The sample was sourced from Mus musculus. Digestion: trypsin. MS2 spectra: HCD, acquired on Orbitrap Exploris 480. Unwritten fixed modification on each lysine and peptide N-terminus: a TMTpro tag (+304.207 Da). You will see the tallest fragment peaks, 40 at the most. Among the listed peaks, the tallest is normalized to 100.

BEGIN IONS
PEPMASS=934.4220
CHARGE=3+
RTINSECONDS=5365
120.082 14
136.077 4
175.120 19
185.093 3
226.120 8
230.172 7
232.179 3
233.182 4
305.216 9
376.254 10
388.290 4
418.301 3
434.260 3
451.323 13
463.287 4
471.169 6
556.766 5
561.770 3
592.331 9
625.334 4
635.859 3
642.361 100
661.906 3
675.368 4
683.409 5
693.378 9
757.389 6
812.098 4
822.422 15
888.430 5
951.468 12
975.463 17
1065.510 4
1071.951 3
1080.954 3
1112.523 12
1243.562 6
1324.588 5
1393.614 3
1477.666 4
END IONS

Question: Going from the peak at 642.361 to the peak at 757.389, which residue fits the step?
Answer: It works out to 115.028, which fits aspartate (D) (residue mass 115.027).

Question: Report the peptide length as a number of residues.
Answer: Peptide length = 22 residues.

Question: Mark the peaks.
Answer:
F immonium	120.082
y1	175.120
int PQ	226.120
tag ion	305.216
b1	376.254
b2	463.287
int HSMD	471.169
y9 2+	556.766
b3	592.331
y5-NH3	625.334
y5	642.361
b4-H2O	675.368
b4	693.378
y6	757.389
b5	822.422
y7	888.430
b6	951.468
y8	975.463
b7	1065.510
y9	1112.523
y10	1243.562
b10	1324.588
b11-H2O	1393.614
y12	1477.666

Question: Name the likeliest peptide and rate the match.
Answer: ASETEENGSDSFMHSMDPQLER
Est. probability: 0.99
Runners-up: -

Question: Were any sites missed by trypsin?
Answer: No missed sites.

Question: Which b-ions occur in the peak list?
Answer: b1, b2, b3, b4, b5, b6, b7 and b10.